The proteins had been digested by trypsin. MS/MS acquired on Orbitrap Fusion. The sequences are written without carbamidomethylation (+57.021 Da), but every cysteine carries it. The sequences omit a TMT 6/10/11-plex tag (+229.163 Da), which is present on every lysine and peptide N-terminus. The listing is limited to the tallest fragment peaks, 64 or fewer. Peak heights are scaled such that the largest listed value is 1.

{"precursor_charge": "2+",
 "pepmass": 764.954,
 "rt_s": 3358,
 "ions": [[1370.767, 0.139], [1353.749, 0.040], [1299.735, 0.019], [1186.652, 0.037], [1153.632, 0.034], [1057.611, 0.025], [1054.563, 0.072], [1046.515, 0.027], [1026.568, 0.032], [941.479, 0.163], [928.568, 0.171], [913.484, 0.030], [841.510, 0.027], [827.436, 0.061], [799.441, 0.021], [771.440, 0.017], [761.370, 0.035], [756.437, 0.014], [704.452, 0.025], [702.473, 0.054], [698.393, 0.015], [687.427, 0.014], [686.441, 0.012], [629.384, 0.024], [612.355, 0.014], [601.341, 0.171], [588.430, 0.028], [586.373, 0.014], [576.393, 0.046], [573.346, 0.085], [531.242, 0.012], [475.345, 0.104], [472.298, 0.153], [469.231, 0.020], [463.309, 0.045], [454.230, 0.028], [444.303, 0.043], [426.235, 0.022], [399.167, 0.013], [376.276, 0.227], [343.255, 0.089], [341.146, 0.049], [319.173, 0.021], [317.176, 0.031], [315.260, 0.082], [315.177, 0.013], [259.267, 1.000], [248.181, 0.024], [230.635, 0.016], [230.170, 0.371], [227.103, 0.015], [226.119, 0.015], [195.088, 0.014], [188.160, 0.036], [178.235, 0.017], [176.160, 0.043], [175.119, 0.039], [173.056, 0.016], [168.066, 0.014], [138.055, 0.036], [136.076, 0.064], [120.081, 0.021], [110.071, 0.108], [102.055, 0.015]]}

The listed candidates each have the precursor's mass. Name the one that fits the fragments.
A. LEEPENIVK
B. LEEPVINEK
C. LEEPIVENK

LEEPENIVK, candidate A. The b and y ion matches total 15 for A, 9 for B and 9 for C.

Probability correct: 99%
Matched peaks: 230.170 intact tag, 376.276 y1, 928.568 y6, 601.341 b3, 941.479 b6, 472.298 b2, 475.345 y2, 343.255 b1, 573.346 a3, 315.260 a1, 1054.563 b7, 827.436 b5, 702.473 y4, 341.146 internal PEN, 444.303 a2, 1186.652 y8, 1153.632 b8, 1026.568 a7, 913.484 a6, 588.430 y3, 454.230 internal PENI, 1057.611 y7, 799.441 a5, 102.055 E immonium, 698.393 b4, 756.437 precursor-NH3 2+